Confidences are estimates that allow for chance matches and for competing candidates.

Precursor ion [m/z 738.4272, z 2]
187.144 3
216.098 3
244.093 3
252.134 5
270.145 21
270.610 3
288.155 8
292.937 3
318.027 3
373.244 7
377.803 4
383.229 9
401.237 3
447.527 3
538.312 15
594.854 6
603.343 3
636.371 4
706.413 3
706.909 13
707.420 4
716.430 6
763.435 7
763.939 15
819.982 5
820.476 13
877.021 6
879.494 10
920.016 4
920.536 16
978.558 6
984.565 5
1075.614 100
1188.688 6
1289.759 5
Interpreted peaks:
603.343  y(6)+
716.430  y(7)+ +L
879.494  y(8)+ +Y
978.558  y(9)+ +V
1075.614  y(10)+ +P
538.312  y(10)++
1188.688  y(11)+ +L
594.854  y(11)++
1289.759  y(12)+ +T
288.155  b(3)+ +VST
401.237  b(4)+ +L
636.371  y(12)-H2O++
270.145  b(3)-H2O+
383.229  b(4)-H2O+
373.244  a(4)+
Peptide matches:
1) VSTLPVYLNALTGK - 99%
Modified residues: none
Chemical formula: C68H114N16O20
Precursor error: +0.2 ppm
Intensity explained: 63%
Cleavages seen: 7 of 13
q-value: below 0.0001
Protein match: Protein translocase subunit SecA (secA, A0A0D8FVV7)
Protein positions: 109-122
Taxon: Ferrimicrobium acidiphilum
Measured neutral mass: 1474.840 Da
Cleavage: one end was not made by the enzyme
Order taken from the database: V1-S2, N9-K14

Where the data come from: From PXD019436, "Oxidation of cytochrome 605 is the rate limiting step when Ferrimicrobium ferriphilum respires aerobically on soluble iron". The origin of the sample is Ferrimicrobium acidiphilum DSM 19497. Sample details: strain: DSM 19497; material: cells. The protein sample was treated with trypsin for digestion. MS2 spectra: HCD, acquired on Orbitrap Fusion.